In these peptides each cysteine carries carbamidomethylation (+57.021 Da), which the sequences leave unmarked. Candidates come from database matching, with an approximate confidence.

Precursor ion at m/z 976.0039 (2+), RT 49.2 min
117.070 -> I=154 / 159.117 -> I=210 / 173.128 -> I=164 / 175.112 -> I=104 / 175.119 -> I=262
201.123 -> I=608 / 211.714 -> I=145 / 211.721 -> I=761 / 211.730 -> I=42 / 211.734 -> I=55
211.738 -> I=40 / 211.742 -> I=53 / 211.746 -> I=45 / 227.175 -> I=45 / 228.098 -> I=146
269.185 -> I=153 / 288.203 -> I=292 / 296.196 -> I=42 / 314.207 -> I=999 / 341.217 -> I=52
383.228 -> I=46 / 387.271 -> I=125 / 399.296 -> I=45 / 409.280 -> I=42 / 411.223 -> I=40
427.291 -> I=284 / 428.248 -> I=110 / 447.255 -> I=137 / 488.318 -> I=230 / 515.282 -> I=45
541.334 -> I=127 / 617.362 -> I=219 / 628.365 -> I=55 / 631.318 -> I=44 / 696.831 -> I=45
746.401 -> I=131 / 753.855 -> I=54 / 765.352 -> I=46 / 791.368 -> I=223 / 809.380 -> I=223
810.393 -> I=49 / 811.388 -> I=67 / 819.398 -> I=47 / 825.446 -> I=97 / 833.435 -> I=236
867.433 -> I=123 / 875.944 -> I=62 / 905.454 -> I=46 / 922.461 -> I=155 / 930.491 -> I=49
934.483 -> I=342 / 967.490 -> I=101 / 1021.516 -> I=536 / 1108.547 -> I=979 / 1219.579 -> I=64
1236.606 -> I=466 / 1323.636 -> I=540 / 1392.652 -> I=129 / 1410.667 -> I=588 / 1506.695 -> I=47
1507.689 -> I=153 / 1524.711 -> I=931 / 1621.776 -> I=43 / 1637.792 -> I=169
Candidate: SLLLNSSQSSTSEETVLR (firm)
Modifications: none
Theoretical neutral mass: 1949.9906 Da
Precursor error: +1.4 ppm
Bond coverage: 16 of 17
Observed mass: 1949.993 Da
Order taken from the database: S1-L2
Fragment matches: b3 at 314.207, y10 at 1108.547, y14 at 1524.711, b2 at 201.123, y13 at 1410.667, y12 at 1323.636, y9 at 1021.516, y11 at 1236.606, y8 at 934.483, y2 at 288.203, b4 at 427.291, y1 at 175.119, y7 at 833.435, y4 at 488.318, y5 at 617.362, y15 at 1637.792, a2 at 173.128, y14-NH3 at 1507.689, y6 at 746.401, y13-H2O at 1392.652, b5 at 541.334, y3 at 387.271, y16-NH3(2+) at 867.433, internal LLNS at 428.248, precursor-NH3(2+) at 967.490, b8-H2O at 825.446, y11-NH3 at 1219.579, y16(2+) at 875.944, b6 at 628.365, y14-H2O(2+) at 753.855, internal LLN at 341.217, b9 at 930.491, y15-H2O(2+) at 810.393, y14-H2O at 1506.695, y15(2+) at 819.398, y13-H2O(2+) at 696.831, internal LL at 227.175, a4 at 399.296, b4-H2O at 409.280, b3-H2O at 296.196

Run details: Derived from Homo sapiens. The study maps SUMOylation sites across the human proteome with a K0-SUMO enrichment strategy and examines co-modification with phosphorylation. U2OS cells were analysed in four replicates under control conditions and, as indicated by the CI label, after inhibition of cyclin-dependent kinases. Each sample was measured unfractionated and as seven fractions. The sample: strain: U2OS; material: cells; extract: SUMO-modified peptides enriched; method: Q Exactive HF, fractionated; fraction: fraction 3. Ions fragmented via HCD.